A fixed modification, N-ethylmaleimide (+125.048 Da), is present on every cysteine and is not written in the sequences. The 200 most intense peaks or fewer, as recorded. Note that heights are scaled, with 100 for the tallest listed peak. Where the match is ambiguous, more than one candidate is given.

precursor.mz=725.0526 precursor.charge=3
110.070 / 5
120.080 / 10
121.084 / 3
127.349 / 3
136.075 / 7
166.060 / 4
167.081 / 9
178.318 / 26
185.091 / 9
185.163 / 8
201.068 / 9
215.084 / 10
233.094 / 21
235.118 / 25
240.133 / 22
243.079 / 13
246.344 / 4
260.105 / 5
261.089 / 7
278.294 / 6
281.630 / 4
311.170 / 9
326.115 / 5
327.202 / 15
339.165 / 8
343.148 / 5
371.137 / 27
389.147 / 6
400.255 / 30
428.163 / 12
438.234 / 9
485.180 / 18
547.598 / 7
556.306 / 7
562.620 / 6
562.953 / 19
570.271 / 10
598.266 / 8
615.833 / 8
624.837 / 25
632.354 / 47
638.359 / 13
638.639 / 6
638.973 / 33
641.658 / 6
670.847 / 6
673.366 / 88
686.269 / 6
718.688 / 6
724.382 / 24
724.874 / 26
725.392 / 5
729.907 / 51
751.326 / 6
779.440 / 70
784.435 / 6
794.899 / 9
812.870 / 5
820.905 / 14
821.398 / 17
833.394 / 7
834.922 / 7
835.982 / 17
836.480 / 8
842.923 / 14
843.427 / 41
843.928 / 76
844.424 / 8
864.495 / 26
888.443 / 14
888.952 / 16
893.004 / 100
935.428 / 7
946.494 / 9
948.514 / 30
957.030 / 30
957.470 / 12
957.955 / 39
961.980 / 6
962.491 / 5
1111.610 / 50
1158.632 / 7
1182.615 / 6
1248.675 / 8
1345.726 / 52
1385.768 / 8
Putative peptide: EMQGGIVIPHPSEWVIPGVK - 0.99
Mods: none
Monoisotopic mass: 2172.1401 Da
Precursor mass error: -1.9 ppm
Backbone bonds with an ion: 10 of 19
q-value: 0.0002
Observed mass: 2172.136 Da
Fragment ions: [(110.070, "imm(H)"), (167.081, "int PS-18"), (185.091, "int PS"), (233.094, "a2"), (235.118, "int PH"), (243.079, "b2-18"), (260.105, "int MQ"), (261.089, "b2"), (327.202, "int GGIV"), (371.137, "b3-18"), (389.147, "b3"), (400.255, "y4"), (428.163, "b4-18"), (485.180, "b5-18"), (556.306, "y10^2"), (598.266, "b6-18"), (615.833, "y11-18^2"), (624.837, "y11^2"), (638.359, "y18^3"), (673.366, "y12^2"), (729.907, "y13^2"), (779.440, "y14^2"), (835.982, "y15^2"), (836.480, "y15^2 isotope"), (864.495, "y16^2"), (893.004, "y17^2"), (948.514, "y18-17^2"), (957.030, "y18^2"), (1111.610, "y10"), (1248.675, "y11"), (1345.726, "y12")]

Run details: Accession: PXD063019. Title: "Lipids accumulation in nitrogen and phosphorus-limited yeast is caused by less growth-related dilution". Organisms in this study: Yarrowia lipolytica and Rhodotorula toruloides. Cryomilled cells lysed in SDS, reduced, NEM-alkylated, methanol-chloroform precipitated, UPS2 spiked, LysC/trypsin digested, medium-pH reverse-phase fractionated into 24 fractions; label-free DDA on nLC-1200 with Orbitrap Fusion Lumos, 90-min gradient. Proteins were cut into peptides with trypsin. The method of fragmentation was HCD.